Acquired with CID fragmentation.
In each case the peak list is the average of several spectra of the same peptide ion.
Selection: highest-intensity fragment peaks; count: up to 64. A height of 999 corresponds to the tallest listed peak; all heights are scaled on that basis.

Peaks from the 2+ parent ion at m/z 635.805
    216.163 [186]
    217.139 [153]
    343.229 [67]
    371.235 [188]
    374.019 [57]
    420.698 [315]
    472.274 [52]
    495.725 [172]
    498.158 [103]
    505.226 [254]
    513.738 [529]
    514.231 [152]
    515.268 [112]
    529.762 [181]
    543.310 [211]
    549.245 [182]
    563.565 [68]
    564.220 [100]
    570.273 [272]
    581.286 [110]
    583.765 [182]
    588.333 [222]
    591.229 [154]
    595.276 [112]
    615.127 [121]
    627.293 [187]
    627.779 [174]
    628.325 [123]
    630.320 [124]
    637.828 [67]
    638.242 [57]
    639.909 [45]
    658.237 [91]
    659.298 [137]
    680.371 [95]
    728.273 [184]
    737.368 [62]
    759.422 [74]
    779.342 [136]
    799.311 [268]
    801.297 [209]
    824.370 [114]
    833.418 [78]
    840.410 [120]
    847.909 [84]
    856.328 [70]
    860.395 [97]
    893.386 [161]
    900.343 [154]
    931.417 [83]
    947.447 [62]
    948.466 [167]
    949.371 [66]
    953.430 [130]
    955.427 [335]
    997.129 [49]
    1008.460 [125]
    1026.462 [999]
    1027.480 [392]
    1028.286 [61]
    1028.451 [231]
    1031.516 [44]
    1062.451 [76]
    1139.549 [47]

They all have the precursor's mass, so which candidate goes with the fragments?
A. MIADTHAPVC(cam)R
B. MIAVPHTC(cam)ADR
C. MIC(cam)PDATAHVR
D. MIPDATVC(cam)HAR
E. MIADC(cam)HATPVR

E, i.e. MIADC(cam)HATPVR.

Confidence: very strong
Annotation:
a2 217.139
y3 371.235
y7++ 420.698
y4 472.274
y9-NH3++ 505.226
y9++ 513.738
y9++ M+1 514.231
y5 543.310
y10++ 570.273
b5 591.229
precursor-NH3++ 627.293
y6 680.371
b6 728.273
b7 799.311
y7 840.410
b8 900.343
y8 955.427
y9-H2O 1008.460
y9 1026.462
y9 M+1 1027.480
y10 1139.549